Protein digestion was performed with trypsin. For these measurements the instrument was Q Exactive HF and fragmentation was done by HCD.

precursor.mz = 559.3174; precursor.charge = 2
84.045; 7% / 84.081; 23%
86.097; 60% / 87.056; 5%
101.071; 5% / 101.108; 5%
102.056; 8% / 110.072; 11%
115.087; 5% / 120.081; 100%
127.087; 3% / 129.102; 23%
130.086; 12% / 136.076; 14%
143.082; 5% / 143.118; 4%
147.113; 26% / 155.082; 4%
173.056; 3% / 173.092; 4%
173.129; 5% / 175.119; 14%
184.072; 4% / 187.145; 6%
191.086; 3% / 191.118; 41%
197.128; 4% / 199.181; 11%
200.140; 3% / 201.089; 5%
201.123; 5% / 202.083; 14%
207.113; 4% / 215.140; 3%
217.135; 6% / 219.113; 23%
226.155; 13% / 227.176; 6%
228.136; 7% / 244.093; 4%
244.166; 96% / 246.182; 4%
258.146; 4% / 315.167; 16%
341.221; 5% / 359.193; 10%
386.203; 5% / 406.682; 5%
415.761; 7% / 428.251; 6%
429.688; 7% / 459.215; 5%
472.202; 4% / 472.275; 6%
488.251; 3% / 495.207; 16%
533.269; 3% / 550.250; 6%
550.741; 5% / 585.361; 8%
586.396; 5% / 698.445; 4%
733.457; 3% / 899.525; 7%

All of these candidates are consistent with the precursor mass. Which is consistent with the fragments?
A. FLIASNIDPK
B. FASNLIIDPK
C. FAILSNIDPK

B
b and y ions matched in the spectrum: 4 for A, 9 for B and 6 for C.

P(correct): 99%
Fragment matches: y1 (147.113) | y2 (244.166) | y3 (359.193) | y4 (472.275) | y5 (585.361) | y6 (698.445) | y8 (899.525) | b2 (219.113) | b5 (533.269) | y1-H2O (129.102) | y1-NH3 (130.086) | y2-H2O (226.155) | a2 (191.118) | int. SN-H2O (184.072) | int. LI-CO (199.181) | int. NL-CO (200.140) | int. SN (202.083) | int. LI (227.176) | int. NL (228.136) | int. SNL (315.167) | int. NLI (341.221) | int. ASNL (386.203) | int. SNLI (428.251) | imm(K-NH3) (84.081) | imm(L/I) (86.097) | imm(N) (87.056) | imm(K) (101.108) | imm(F) (120.081)